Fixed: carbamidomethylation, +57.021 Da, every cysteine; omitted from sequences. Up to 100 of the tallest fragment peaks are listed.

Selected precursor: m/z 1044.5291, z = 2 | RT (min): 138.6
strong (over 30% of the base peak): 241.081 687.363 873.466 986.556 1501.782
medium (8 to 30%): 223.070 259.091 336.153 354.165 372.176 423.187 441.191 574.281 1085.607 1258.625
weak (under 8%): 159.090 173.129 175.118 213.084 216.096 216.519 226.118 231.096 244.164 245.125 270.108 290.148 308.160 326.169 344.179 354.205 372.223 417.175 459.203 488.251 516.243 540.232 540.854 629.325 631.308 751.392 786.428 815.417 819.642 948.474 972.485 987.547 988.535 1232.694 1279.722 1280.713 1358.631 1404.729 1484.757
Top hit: (+42.01)-ESLSQPGDFVLSVLSDQPK
Conf.: 0.99
Lower-ranked matches: none found
Precursor error: +0.7 ppm
Share of listed intensity explained: 74%
Protein: Tyrosine-protein phosphatase non-receptor type 6 (PTPN6, P29350)
Residues: 137-155
Protein's organism: Homo sapiens
Order not shown by the fragments: E1-S2, G7-D8, S15-D16, P18-K19
Ion assignments:
244.164 y2
372.223 y3
574.281 y5
687.363 y6
786.428 y7
873.466 y8
986.556 y9
1085.607 y10
1232.694 y11
1404.729 y13
1501.782 y14
751.392 y14^2
815.417 y15^2
259.091 b2
372.176 b3
459.203 b4
1484.757 y14-NH3
241.081 b2-H2O
354.165 b3-H2O
441.191 b4-H2O
231.096 a2
344.179 a3
216.096 SQ internal
226.118 QP internal
270.108 PGD internal
417.175 PGDF internal
516.243 PGDFV internal
629.325 PGDFVL internal

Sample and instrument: Species sampled: Homo sapiens. The protein sample was treated with trypsin for digestion. Which fragmentation method? HCD.